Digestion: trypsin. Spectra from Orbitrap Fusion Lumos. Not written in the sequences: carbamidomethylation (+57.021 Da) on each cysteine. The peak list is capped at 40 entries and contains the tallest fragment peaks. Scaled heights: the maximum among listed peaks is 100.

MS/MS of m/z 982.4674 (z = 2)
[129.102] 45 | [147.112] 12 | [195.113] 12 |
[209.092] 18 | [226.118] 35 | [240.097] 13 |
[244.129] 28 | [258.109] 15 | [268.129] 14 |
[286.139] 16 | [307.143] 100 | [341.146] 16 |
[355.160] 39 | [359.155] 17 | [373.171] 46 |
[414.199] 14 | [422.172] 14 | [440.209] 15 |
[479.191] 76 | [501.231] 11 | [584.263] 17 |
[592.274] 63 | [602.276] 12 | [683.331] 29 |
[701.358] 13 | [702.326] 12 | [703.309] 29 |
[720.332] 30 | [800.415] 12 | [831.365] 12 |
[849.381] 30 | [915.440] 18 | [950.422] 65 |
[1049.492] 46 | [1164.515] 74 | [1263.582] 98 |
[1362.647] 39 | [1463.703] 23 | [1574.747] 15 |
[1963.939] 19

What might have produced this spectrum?
DKEQTVVDVTEQLGDCK
Conf.: high

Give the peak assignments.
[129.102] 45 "y1-H2O" | [147.112] 12 "y1" | [195.113] 12 "none" |
[209.092] 18 "none" | [226.118] 35 "b2-H2O" | [240.097] 13 "internal EQ-H2O" |
[244.129] 28 "b2" | [258.109] 15 "internal EQ" | [268.129] 14 "none" |
[286.139] 16 "internal LGD" | [307.143] 100 "y2" | [341.146] 16 "internal EQT-H2O" |
[355.160] 39 "b3-H2O" | [359.155] 17 "internal EQT" | [373.171] 46 "b3" |
[414.199] 14 "internal QLGD" | [422.172] 14 "y3" | [440.209] 15 "none" |
[479.191] 76 "y4" | [501.231] 11 "b4" | [584.263] 17 "b5-H2O" |
[592.274] 63 "y5" | [602.276] 12 "b5" | [683.331] 29 "b6-H2O" |
[701.358] 13 "none" | [702.326] 12 "y6-H2O" | [703.309] 29 "y6-NH3" |
[720.332] 30 "y6" | [800.415] 12 "b7" | [831.365] 12 "y7-H2O" |
[849.381] 30 "y7" | [915.440] 18 "b8" | [950.422] 65 "y8" |
[1049.492] 46 "y9" | [1164.515] 74 "y10" | [1263.582] 98 "y11" |
[1362.647] 39 "y12" | [1463.703] 23 "y13" | [1574.747] 15 "y14-NH3" |
[1963.939] 19 "none"

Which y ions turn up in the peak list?
y1, y2, y3, y4, y5, y6, y7, y8, y9, y10, y11, y12 and y13.

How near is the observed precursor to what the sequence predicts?
Theory gives m/z 982.4675; the error is then -0.1 ppm.

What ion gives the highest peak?
m/z 307.143 is y2: the last 2 residues (CK), charge 1+.

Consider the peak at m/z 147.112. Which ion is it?
Assignment for m/z 147.112: y1, i.e. the last residue (K), charge 1+.